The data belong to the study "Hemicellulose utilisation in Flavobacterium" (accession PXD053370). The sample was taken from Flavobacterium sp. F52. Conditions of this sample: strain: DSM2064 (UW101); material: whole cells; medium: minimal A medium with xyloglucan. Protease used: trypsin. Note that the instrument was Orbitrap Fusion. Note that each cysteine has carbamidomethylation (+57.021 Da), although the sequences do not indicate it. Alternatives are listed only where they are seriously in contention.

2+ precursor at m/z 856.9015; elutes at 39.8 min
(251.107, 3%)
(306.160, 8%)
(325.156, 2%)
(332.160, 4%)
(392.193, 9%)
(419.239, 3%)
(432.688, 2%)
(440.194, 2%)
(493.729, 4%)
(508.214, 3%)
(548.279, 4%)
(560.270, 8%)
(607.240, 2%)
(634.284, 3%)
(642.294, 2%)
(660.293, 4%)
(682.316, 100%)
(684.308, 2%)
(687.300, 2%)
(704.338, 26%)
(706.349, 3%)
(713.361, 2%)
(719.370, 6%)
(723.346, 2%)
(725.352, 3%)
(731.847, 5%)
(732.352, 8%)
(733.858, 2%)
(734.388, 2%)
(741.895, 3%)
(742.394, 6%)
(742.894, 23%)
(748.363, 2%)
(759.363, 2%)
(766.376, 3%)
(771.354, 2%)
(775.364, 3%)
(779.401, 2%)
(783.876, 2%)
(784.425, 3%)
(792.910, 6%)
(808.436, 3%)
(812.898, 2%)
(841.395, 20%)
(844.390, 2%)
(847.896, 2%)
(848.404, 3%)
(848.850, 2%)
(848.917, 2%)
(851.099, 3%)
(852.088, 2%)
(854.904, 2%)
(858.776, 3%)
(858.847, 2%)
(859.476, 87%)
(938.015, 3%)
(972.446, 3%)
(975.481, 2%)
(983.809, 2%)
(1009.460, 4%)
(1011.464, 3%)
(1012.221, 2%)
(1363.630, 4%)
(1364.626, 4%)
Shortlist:
- YSVPFFMHPVSDMR, probability 99%
Mods: none; Share of listed intensity explained: 47%; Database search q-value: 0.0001; Residues the ladder does not order: P4-F6, P9-V10, S11-D12, M13-R14
Assigned peaks: 306.160 y_2 | 508.214 y_4 | 704.338 y_6 | 841.395 y_7 | 972.446 y_8 | 1363.630 y_11 | 682.316 y_11^2+ | 731.847 y_12^2+ | 775.364 y_13^2+ | 251.107 b_2 | 1009.460 b_8 | 687.300 y_6-NH3 | 766.376 y_13-H2O^2+ | 332.160 b_3-H2O | 723.346 b_6-H2O | 847.896 prec-H2O^2+ | 660.293 internal-PFFMH | 732.352 y_12^2+ isotope | 848.404 prec-H2O^2+ isotope | 1364.626 y_11 isotope